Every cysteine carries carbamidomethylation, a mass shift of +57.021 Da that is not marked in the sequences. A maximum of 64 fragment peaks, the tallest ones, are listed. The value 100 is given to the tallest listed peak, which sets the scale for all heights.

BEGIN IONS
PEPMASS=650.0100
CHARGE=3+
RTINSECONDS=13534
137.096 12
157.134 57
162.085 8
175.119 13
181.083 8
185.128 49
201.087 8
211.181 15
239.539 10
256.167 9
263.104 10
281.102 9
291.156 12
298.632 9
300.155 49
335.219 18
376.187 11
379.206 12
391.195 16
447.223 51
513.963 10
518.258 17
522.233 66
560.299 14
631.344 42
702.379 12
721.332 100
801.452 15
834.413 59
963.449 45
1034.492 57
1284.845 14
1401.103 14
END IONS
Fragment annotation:
175.12 y1 +R
391.20 y3 +SE
522.23 y4 +M
721.33 y6 +AQ
834.41 y7 +L
963.45 y8 +E
1034.49 y9 +A
185.13 b2 +AL
300.16 b3 +D
447.22 b4 +F
631.34 b6 +LA
157.13 a2
201.09 internal-AE
256.17 internal-AIA
263.10 internal-DF
376.19 internal-LDF
Suggested sequence: ALDFLAIAVAELAQMSER [firm]
Mods: none
Molecular formula: C86H142N22O27S
Error: -2.8 ppm
Explained intensity: 75%
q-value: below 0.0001
Protein match: Histidine ammonia-lyase (haly-1, Q20502)
Position in protein: 468-485

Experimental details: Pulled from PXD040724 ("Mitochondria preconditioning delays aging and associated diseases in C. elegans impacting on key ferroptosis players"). Origin (species): Caenorhabditis elegans. Sample conditions: material: whole worms; extract: tryptic digest of worm lysate. Digestion enzyme: trypsin. The instrument used was Q Exactive.